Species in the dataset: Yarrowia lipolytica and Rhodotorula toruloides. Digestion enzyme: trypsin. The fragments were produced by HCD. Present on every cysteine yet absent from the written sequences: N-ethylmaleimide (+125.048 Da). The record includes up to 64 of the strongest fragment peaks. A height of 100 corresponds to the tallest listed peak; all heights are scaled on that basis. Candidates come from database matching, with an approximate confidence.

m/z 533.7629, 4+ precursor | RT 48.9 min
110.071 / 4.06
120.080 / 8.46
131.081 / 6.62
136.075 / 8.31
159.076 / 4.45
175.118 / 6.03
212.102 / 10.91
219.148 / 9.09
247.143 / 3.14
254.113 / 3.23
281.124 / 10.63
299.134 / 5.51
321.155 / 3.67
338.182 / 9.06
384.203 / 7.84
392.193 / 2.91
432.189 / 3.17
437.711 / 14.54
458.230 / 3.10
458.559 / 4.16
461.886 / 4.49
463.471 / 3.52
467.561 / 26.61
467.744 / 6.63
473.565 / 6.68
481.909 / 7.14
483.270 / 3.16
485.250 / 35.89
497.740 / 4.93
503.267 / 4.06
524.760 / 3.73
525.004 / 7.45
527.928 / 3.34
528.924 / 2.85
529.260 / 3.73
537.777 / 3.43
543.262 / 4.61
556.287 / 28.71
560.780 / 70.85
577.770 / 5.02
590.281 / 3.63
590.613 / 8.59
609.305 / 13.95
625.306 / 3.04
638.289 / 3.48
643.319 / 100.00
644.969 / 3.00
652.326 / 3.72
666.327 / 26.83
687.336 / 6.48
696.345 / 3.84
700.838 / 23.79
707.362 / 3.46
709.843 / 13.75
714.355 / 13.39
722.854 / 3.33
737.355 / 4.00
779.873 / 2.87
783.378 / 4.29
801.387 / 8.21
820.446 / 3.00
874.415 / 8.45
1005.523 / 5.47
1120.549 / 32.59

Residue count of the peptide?
The peptide has 19 residues.

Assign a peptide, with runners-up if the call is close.
FVHVSHLNADPNSASAFYR (very high, 99%)

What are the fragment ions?
110.071: immonium H, 120.080: immonium F, 131.081: int(SA-CO), 136.075: immonium Y, 159.076: int(SA), 175.118: y(1)+, 212.102: int(PN), 219.148: a(2)+, 247.143: b(2)+, 281.124: int(PNS-H2O), 299.134: int(PNS), 321.155: y(2)-NH3+, 338.182: y(2)+, 384.203: b(3)+, 392.193: y(7)-H2O++, 467.744: b(8)++, 473.565: b(13)+++, 483.270: b(4)+, 485.250: y(3)+, 497.740: y(9)-H2O++, 503.267: b(9)++, 529.260: parent-H2O++++, 556.287: y(4)+, 560.780: b(10)++, 609.305: b(11)++, 625.306: y(5)-H2O+, 643.319: y(5)+, 666.327: b(12)++, 696.345: y(6)-H2O+, 700.838: b(13)-H2O++, 707.362: b(6)+, 709.843: b(13)++, 714.355: y(6)+, 779.873: b(15)-H2O++, 783.378: y(7)-H2O+, 801.387: y(7)+, 820.446: b(7)+, 1005.523: b(9)+, 1120.549: b(10)+

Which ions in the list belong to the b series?
b2, b3, b4, b6, b7, b8, b9, b10, b11, b12 and b13.

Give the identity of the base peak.
The ion y(5)+ gives the peak at m/z 643.319; it corresponds to the last 5 residues (SAFYR), charge 1+.

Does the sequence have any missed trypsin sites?
None present.

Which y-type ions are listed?
y1, y2, y3, y4, y5, y6 and y7.